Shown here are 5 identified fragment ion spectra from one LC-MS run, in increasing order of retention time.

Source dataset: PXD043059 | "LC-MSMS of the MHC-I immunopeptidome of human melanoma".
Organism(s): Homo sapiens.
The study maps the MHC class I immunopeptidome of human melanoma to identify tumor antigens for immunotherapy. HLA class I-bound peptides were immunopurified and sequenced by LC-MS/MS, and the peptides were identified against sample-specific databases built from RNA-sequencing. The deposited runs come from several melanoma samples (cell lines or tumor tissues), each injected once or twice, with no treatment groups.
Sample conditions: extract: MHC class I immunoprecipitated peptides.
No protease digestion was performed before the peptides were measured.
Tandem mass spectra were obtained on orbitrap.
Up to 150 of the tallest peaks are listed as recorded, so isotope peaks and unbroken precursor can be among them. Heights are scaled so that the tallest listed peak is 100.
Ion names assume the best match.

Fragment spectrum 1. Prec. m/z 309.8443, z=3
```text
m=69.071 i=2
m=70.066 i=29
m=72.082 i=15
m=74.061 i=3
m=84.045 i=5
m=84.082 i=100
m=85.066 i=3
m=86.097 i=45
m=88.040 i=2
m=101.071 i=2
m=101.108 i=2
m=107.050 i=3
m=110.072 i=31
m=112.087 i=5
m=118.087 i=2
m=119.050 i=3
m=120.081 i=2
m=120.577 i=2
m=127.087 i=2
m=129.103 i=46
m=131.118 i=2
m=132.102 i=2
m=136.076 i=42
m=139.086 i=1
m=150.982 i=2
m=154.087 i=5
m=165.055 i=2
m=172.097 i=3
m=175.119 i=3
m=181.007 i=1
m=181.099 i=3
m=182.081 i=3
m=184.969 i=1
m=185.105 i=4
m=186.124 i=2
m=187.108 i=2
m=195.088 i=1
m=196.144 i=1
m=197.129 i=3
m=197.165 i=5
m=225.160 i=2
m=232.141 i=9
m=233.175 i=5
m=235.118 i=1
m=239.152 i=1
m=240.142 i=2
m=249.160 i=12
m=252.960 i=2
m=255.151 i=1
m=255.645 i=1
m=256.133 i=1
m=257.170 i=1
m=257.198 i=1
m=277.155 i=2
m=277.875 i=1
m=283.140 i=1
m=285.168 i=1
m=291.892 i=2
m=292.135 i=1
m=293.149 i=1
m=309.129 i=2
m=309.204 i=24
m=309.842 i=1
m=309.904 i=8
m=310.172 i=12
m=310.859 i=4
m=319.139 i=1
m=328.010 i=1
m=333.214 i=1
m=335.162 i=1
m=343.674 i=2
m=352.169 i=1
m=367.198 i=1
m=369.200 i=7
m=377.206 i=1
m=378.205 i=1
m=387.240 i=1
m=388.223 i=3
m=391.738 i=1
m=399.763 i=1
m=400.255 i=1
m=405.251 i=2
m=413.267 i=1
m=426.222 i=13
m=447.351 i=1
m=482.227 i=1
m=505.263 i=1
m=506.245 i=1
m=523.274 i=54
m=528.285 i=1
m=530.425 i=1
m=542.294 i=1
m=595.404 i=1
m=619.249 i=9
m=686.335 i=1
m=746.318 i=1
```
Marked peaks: 175.119 y1 | 232.141 y2 | 369.200 y3 | 185.105 y3^2+ | 426.222 y4 | 523.274 y5 | 686.335 y6 | 343.674 y6^2+ | 405.251 b3 | 377.206 b7^2+ | 352.169 y3-NH3 | 506.245 y5-NH3 | 335.162 y6-NH3^2+ | 225.160 b2-NH3 | 387.240 b3-H2O | 388.223 b3-NH3 | 542.294 b5-NH3 | 101.108 a1 | 309.842 precursor^3+ | 195.088 GH internal | 249.160 IY-CO internal | 277.155 IY internal | 70.066 immonium P | 84.082 immonium K-NH3 | 86.097 immonium L/I | 110.072 immonium H | 112.087 immonium R-NH3 | 136.076 immonium Y
Peptide matches:
  KIYPGHGR, firm
PTMs: none; Calculated mass: 926.5086 Da

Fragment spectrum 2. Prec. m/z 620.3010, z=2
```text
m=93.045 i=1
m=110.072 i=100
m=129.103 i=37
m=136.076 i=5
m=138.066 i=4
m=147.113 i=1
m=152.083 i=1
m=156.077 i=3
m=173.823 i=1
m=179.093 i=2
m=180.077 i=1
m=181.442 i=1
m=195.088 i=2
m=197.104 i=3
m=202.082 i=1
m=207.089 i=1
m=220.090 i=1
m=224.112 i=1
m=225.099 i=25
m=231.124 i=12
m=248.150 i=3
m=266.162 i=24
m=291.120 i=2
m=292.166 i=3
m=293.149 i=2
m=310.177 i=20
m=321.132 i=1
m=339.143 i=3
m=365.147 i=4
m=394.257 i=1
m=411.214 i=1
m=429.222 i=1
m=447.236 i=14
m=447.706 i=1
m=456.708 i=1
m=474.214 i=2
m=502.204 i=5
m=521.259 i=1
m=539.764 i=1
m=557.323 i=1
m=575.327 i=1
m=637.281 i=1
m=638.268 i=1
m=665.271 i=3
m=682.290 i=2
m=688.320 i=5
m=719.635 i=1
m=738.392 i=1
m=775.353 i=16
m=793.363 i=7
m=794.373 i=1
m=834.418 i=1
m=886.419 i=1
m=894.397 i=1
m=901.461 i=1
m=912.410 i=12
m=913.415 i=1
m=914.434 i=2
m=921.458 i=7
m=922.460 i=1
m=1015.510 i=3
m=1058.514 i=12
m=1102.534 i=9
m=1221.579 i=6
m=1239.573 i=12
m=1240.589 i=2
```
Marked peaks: 310.177 y2 | 447.236 y3 | 575.327 y4 | 738.392 y5 | 901.461 y6 | 1015.510 y7 | 1102.534 y8 | 225.099 b2 | 339.143 b3 | 502.204 b4 | 665.271 b5 | 793.363 b6 | 1058.514 b8 | 292.166 y2-H2O | 293.149 y2-NH3 | 557.323 y4-H2O | 207.089 b2-H2O | 321.132 b3-H2O | 775.353 b6-H2O | 912.410 b7-H2O | 456.708 b7-H2O^2+ | 521.259 b8-NH3^2+ | 197.104 a2 | 474.214 a4 | 202.082 SN internal | 266.162 KH internal | 365.147 SNY internal | 394.257 KHK internal | 110.072 immonium H | 136.076 immonium Y | 794.373 b6 isotope | 913.415 b7-H2O isotope
Peptide matches:
  HSNYYKHKY, firm
PTMs: none; Calculated mass: 1238.5833 Da

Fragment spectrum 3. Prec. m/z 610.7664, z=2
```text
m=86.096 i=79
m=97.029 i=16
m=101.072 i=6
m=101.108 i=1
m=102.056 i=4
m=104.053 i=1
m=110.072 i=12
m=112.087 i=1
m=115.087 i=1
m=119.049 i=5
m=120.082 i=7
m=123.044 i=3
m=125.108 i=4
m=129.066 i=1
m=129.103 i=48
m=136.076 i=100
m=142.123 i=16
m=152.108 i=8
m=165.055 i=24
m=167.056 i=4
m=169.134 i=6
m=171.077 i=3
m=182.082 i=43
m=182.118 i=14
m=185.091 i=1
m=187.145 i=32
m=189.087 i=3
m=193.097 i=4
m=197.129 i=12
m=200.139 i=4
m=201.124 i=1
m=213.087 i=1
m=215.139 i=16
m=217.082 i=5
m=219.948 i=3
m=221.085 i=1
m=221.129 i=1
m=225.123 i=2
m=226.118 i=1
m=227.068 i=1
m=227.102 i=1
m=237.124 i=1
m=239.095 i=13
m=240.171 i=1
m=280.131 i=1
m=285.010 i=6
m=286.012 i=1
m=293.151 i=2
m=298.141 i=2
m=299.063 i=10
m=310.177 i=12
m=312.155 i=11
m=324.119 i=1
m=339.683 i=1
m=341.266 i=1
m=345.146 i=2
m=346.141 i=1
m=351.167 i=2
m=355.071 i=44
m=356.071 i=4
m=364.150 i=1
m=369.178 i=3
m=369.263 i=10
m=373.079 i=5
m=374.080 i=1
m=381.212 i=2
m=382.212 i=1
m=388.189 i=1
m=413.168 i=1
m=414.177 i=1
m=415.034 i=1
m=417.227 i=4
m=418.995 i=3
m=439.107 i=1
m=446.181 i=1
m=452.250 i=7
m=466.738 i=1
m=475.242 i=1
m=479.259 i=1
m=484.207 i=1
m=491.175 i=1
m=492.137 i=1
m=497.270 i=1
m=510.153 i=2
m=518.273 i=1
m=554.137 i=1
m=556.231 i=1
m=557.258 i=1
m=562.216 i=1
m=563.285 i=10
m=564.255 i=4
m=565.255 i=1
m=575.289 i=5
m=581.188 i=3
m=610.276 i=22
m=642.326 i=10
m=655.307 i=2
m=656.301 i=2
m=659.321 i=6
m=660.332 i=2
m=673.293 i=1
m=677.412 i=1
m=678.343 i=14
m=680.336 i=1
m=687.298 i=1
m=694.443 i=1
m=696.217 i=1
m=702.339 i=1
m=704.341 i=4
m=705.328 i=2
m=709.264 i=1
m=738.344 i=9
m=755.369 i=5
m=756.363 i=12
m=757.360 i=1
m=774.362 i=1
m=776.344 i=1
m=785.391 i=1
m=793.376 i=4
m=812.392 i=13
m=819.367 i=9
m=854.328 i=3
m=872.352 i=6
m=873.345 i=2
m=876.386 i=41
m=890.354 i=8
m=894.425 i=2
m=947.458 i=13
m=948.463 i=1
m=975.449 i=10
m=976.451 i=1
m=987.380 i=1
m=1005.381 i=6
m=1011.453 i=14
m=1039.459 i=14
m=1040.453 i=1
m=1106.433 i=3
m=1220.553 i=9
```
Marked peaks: 182.082 y1 | 345.146 y2 | 417.227 b3 | 518.273 b4 | 575.289 b5 | 704.341 b6 | 819.367 b7 | 876.386 b8 | 1039.459 b9 | 755.369 b7-CH4SO | 812.392 b8-CH4SO | 975.449 b9-CH4SO | 1011.453 a9 | 86.096 immonium L/I | 102.056 immonium E | 104.053 immonium M | 112.087 immonium R-NH3 | 136.076 immonium Y | 976.451 b9-CH4SO isotope | 1040.453 b9 isotope
Peptide matches:
  RLM(+15.99)TGEDGYY, firm
PTMs: oxidation on M3; Calculated mass: 1219.5179 Da

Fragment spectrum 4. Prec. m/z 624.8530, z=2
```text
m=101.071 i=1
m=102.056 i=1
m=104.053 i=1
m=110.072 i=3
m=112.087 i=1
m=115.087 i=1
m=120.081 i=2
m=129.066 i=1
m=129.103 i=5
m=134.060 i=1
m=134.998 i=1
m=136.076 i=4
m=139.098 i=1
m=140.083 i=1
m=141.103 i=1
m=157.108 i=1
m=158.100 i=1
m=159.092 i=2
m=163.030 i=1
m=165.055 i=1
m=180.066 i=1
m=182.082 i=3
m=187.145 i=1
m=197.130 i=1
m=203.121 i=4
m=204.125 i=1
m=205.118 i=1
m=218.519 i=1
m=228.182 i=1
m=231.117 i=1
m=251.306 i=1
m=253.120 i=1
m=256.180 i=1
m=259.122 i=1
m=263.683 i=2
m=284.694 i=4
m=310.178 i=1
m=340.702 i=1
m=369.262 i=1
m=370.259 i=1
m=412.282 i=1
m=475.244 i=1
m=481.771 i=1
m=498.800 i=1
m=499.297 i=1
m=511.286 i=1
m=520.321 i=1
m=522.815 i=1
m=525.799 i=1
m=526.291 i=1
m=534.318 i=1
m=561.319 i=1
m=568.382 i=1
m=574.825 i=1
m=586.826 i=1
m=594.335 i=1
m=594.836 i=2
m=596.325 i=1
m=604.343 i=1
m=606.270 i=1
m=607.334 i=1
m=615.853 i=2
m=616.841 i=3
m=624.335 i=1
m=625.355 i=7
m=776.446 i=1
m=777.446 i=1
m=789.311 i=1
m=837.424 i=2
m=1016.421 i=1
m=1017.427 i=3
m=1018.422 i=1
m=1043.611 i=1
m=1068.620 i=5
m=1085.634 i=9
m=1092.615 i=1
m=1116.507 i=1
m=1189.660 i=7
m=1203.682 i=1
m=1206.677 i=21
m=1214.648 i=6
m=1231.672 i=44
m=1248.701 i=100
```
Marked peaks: 182.082 y1 | 253.120 y2 | 837.424 y6 | 1092.615 y8 | 256.180 b2 | 412.282 b3 | 568.382 b4 | 284.694 b4^2+ | 498.800 b7^2+ | 534.318 b8^2+ | 340.702 b5-NH3^2+ | 525.799 b8-NH3^2+ | 228.182 a2 | 615.853 precursor-H2O^2+ | 1248.701 precursor | 102.056 immonium E | 112.087 immonium R-NH3 | 136.076 immonium Y | 159.092 immonium W
Peptide matches:
  RVRRELWAY, good
PTMs: none; Calculated mass: 1247.6887 Da

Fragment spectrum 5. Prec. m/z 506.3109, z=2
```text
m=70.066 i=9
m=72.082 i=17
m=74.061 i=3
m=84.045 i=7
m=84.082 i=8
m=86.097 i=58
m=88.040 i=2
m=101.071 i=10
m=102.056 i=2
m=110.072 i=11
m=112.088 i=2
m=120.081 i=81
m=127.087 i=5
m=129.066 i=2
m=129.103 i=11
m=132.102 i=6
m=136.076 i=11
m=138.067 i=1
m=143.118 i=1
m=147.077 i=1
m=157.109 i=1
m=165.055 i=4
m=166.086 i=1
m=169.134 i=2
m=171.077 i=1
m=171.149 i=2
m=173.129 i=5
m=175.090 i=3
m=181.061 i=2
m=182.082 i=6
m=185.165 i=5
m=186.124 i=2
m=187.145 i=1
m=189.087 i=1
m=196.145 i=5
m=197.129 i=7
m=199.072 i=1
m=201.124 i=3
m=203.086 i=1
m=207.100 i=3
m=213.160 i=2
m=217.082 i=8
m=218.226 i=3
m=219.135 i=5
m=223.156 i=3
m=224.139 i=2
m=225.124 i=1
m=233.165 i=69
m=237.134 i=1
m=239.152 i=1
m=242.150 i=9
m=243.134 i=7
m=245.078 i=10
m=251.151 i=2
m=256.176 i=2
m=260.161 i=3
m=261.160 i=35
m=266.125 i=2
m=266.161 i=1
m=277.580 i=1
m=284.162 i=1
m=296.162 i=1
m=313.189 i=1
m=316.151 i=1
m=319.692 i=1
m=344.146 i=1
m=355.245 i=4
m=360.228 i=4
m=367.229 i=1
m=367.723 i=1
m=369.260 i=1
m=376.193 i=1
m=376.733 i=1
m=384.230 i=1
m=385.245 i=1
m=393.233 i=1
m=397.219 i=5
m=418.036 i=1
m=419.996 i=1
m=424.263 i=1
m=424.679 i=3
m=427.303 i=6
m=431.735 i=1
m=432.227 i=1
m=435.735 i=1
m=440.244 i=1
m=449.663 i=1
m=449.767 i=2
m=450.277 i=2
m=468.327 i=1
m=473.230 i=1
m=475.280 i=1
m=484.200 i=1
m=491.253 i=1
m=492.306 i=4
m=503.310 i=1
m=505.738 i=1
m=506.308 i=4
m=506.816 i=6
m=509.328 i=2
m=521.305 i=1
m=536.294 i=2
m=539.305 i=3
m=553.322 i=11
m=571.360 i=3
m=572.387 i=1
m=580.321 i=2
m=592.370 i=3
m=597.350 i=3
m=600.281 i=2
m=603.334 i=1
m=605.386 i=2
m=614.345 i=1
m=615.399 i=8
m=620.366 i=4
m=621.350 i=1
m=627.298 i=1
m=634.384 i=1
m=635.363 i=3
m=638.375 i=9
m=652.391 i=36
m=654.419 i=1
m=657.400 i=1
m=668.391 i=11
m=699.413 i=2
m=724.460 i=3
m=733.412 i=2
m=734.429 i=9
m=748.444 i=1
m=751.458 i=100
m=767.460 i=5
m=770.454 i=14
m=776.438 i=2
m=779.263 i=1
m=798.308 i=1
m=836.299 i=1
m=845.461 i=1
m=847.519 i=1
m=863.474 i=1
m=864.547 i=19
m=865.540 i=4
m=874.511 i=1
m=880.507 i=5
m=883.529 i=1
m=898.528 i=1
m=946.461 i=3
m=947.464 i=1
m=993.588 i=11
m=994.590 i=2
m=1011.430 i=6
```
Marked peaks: 132.102 y1 | 260.161 y2 | 397.219 y3 | 553.322 y4 | 652.391 y5 | 751.458 y6 | 864.547 y7 | 261.160 b2 | 360.228 b3 | 615.399 b5 | 376.733 b6^2+ | 243.134 y2-NH3 | 536.294 y4-NH3 | 635.363 y5-NH3 | 734.429 y6-NH3 | 847.519 y7-NH3 | 424.263 y7-NH3^2+ | 233.165 a2 | 506.308 precursor^2+ | 185.165 LV-CO internal | 213.160 LV internal | 256.176 VR internal | 266.125 HQ internal | 355.245 VVR internal | 468.327 LVVR internal | 492.306 VVRH internal | 72.082 immonium V | 84.045 immonium Q-NH3 | 86.097 immonium L/I | 101.071 immonium Q | 110.072 immonium H | 112.088 immonium R-NH3 | 120.081 immonium F
Peptide matches:
  FLVVRHQL, firm
PTMs: none; Calculated mass: 1010.6025 Da
Probable co-eluting peptide: QLAQRPVSL (2+), giving 219.135 y2 | 242.150 b2 | 313.189 b3 | 571.360 y5 | 597.350 b5 | 699.413 y6 | 770.454 y7 | 880.507 b8